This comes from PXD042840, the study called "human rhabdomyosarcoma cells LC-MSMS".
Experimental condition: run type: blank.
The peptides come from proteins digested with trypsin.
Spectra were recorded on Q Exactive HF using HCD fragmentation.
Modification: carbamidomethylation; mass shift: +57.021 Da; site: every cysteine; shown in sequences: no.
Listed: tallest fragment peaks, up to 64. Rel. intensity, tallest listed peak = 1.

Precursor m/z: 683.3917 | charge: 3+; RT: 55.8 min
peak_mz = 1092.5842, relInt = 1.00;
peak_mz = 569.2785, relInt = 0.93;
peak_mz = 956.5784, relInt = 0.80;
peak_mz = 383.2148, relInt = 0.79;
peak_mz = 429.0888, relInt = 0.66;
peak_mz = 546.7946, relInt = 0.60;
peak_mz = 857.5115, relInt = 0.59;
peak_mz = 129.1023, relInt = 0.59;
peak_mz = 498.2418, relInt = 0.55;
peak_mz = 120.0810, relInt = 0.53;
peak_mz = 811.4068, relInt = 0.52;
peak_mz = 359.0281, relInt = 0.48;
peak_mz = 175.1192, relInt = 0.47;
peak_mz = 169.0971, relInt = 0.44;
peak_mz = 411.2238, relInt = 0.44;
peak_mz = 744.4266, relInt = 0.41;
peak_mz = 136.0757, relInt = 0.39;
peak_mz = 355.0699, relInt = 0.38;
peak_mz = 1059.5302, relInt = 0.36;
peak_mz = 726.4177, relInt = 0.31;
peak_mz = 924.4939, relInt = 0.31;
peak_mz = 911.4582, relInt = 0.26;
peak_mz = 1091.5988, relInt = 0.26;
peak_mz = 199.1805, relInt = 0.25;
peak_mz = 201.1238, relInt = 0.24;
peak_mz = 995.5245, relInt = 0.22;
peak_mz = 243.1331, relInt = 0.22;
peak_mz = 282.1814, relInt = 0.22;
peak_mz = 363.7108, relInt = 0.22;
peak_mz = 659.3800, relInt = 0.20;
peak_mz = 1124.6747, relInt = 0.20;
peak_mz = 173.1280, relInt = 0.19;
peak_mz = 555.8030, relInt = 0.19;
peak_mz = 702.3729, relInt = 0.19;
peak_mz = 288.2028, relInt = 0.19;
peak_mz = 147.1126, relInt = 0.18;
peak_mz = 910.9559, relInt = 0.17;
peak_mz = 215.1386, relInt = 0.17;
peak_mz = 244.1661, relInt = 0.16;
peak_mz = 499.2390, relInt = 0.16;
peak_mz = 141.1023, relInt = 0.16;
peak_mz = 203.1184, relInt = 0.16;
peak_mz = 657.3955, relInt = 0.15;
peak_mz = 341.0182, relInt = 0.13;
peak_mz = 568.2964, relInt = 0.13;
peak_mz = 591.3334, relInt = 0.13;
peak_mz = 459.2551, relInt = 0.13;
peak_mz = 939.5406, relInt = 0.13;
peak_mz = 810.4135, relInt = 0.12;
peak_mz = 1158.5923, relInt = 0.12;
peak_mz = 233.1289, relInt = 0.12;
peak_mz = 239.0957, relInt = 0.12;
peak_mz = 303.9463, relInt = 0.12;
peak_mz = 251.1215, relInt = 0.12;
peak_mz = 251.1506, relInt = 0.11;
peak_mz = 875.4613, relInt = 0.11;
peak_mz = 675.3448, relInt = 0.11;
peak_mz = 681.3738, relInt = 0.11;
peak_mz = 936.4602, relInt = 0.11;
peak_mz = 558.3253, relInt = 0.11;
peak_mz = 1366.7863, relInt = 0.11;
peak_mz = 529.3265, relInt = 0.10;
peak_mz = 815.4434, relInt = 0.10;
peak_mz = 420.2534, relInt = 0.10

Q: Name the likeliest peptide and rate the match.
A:
- KISSIQSIVPALEIAN[Deamidated]AHR (secure)

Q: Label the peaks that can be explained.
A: internal PA-CO at 141.1023; internal PA at 169.0971; internal IS-CO at 173.1280; y1 at 175.1192; internal IS at 201.1238; internal LE-CO at 215.1386; internal LE at 243.1331; internal PAL at 282.1814; b7-H2O^2+ at 363.7108; y3 at 383.2148; internal PALE at 411.2238; b8-H2O^2+ at 420.2534; y4 at 498.2418; y10^2+ at 546.7946; y5 at 569.2785; b6 at 657.3955; b7-H2O at 726.4177; b7 at 744.4266; y7 at 811.4068; b8 at 857.5115; y8 at 924.4939; b9-NH3 at 939.5406; b9 at 956.5784; y9 at 995.5245; y10 at 1092.5842; b11 at 1124.6747; b13 at 1366.7863